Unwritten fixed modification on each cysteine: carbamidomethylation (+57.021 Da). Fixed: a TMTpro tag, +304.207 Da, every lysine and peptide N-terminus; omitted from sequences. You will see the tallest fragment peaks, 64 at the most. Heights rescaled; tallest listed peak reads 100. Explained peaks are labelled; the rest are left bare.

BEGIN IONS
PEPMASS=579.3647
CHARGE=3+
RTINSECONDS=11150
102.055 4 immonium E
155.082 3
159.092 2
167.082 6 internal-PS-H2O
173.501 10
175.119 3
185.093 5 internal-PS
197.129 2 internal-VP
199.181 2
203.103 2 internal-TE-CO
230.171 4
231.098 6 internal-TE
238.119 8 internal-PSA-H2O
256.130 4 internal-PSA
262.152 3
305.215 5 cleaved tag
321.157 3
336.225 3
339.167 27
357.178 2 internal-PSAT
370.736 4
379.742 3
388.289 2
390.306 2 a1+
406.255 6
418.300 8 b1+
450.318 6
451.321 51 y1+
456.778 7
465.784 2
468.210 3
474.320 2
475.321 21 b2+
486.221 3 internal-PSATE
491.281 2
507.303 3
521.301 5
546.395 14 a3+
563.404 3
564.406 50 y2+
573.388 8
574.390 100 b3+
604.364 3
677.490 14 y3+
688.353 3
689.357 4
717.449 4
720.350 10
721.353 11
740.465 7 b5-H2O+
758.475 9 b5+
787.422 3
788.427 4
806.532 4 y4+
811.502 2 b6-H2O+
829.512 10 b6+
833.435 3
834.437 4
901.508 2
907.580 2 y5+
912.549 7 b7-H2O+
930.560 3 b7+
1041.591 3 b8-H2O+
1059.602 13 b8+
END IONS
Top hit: IGVPSATEIIK - 99%
Modifications: only the fixed ones | Monoisotopic mass: 1735.0741 Da | Share of listed intensity explained: 69% | Protein match: Nucleolar RNA helicase 2 (Ddx21, Q9JIK5) | Protein positions: 635-645
Another precursor seems to contribute: ANDDIIVNWVNR, charge 3, m/z 578.32; its peaks: 175.119 y1+, 688.353 y5+, 720.350 b4+, 787.422 y6+, 833.435 b5+

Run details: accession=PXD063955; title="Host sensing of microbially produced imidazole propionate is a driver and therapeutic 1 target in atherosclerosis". The sample was sourced from Mus musculus. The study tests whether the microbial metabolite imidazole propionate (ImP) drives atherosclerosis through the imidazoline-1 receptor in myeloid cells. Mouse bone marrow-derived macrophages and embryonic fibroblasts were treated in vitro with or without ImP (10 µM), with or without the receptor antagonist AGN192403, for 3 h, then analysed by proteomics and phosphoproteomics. Cells lysed in 2% SDS/TCEP buffer with protease and phosphatase inhibitors, boiled, clarified; protein digested and analysed by LC-MS/MS on an Orbitrap Fusion, likely isobaric-labelled multiplexes with peptide fractions. The proteins had been digested by trypsin. Fragment spectra were generated by HCD and measured on Orbitrap Fusion.